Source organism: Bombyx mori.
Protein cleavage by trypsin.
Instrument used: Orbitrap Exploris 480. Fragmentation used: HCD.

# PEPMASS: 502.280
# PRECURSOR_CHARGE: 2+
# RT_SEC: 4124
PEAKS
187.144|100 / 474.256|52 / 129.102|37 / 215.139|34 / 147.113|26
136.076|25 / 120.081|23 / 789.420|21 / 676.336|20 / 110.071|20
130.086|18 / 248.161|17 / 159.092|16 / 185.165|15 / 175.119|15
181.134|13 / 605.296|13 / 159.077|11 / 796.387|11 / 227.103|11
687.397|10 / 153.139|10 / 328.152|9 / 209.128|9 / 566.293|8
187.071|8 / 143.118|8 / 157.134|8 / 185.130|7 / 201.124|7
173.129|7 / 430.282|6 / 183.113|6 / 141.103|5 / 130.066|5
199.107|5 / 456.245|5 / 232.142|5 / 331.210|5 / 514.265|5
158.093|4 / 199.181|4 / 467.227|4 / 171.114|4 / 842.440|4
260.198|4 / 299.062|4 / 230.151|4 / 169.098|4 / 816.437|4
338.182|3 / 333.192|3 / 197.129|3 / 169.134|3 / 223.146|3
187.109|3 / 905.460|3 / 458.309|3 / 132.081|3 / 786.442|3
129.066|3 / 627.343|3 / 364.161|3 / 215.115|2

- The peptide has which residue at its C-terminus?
  Lysine (K).

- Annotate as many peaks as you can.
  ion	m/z
y1-H2O	129.102
y1-NH3	130.086
y1	147.113
internal-IA-CO	157.134
internal-IA	185.130
a2	187.144
b2-H2O	197.129
internal-PE-CO	199.107
b2	215.139
internal-PE	227.103
y2-H2O	230.151
y2	248.161
internal-PET	328.152
y4-H2O	456.245
y4	474.256
y5	605.296
y6	676.336
y7	789.420

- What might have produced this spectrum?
  TLIAMPETK
Est. probability: 99%
Probable co-eluting peptide: LRDELTNVVEYR [z=3] - y1 175.119, y2 338.182, y3 467.227, b4 514.265, y4 566.293, b5 627.343, b7 842.440